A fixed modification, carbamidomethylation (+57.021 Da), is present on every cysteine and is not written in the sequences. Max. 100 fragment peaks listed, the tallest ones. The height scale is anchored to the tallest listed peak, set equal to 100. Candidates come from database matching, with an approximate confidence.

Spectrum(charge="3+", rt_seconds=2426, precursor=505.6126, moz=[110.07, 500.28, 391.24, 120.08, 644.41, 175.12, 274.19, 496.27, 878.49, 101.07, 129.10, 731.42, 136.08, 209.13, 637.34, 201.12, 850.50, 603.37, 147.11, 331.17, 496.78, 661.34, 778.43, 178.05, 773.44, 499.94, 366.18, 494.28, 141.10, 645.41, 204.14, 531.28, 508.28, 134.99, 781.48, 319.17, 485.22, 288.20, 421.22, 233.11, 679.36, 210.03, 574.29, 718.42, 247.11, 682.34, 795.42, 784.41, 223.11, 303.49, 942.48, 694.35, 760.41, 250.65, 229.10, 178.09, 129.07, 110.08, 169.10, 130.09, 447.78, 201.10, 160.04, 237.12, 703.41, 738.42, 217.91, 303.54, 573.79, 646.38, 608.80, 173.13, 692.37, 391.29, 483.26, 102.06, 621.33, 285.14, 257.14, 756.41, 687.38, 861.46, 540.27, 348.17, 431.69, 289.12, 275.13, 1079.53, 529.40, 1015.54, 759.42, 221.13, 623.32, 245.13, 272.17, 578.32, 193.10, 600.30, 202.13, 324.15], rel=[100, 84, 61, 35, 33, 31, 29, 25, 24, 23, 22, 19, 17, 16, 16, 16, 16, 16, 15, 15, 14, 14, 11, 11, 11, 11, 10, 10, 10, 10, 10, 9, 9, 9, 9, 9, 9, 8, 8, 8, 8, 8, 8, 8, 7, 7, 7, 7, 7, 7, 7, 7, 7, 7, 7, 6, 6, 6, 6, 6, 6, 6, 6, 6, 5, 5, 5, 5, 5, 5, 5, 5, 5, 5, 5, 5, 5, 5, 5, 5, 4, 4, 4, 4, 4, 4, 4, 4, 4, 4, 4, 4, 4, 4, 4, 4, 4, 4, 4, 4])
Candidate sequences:
- RLYAVQFHPEVR (0.99)
Chemical formula: C70H107N21O17; Precursor mass error: +0.4 ppm; Backbone bonds with an ion: 7 of 11; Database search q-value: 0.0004; Protein: GMP synthase [glutamine-hydrolyzing] (guaA, A0ABT6TQW2); Order not fixed by the main ion series: R1-L2, Y3-V5, P9-E10
Assigned peaks:
m/z 175.12: y1 +R
m/z 274.19: y2 +V
m/z 500.28: y4 +PE
m/z 250.65: y4^2
m/z 637.34: y5 +H
m/z 319.17: y5^2
m/z 784.41: y6 +F
m/z 623.32: y10^2
m/z 603.37: b5
m/z 731.42: b6 +Q
m/z 878.49: b7 +F
m/z 1015.54: b8 +H
m/z 508.28: b8^2
m/z 621.33: b10^2 +PE
m/z 483.26: y4-17
m/z 861.46: b7-17
m/z 850.50: a7
m/z 499.94: prec-17^3
m/z 101.07: immonium Q
m/z 102.06: immonium E
m/z 110.07: immonium H
m/z 120.08: immonium F
m/z 136.08: immonium Y

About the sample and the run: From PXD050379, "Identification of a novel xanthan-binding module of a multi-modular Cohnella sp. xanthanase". The origin of the sample is Cohnella sp. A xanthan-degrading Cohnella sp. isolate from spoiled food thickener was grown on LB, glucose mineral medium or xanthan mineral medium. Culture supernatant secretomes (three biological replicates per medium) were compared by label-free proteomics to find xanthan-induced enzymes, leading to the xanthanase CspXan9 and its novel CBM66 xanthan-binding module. Sample details: strain: 56 VKM B-36720; genome: JAZDQE000000000; material: culture supernatant (secretome); extract: in-gel tryptic digest. Proteolytic enzyme: trypsin. Recorded with HCD fragmentation (instrument: Q Exactive HF).